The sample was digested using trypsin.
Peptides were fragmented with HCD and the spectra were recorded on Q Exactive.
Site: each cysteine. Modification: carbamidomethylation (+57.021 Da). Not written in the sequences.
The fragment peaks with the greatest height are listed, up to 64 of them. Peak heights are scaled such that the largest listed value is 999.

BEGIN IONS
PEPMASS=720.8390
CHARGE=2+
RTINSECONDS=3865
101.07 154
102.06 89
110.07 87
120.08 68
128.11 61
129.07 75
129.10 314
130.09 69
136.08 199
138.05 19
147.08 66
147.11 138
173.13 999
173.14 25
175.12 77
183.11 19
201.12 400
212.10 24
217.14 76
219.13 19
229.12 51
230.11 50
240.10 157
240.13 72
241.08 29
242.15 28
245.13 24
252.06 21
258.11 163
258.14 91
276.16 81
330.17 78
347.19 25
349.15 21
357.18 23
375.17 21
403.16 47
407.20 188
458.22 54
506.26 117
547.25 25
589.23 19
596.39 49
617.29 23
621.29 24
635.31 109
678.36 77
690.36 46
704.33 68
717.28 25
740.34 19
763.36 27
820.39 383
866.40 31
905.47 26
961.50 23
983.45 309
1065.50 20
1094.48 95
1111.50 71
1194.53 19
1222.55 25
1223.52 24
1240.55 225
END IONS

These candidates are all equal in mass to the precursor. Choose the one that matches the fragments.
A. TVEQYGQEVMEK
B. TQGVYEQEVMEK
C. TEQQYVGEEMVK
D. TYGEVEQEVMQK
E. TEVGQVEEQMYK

The peptide is TVEQYGQEVMEK (A).

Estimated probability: 0.99
Fragment annotation: 173.13 is a2+, 201.12 is b2+, 820.39 is y7+, 129.10 is y1-H2O+, 983.45 is y8+, 1240.55 is y10+, 136.08 is imm Y, 407.20 is y3+, 258.11 is EQ internal, 240.10 is EQ-H2O internal, 101.07 is imm Q, 147.11 is y1+, 506.26 is y4+, 635.31 is y5+, 1094.48 is y9-NH3+, 258.14 is y2-H2O+, 102.06 is imm E, 276.16 is y2+, 330.17 is b3+, 1111.50 is y9+, 130.09 is y1-NH3+, 458.22 is b4+, 229.12 is VE internal, 230.11 is EQ-CO internal, 763.36 is y6+, 547.25 is y9-H2O++, 621.29 is b5+, 1223.52 is y10-NH3+, 617.29 is y5-H2O+, 357.18 is VEQ internal, 349.15 is QYG internal, 183.11 is b2-H2O+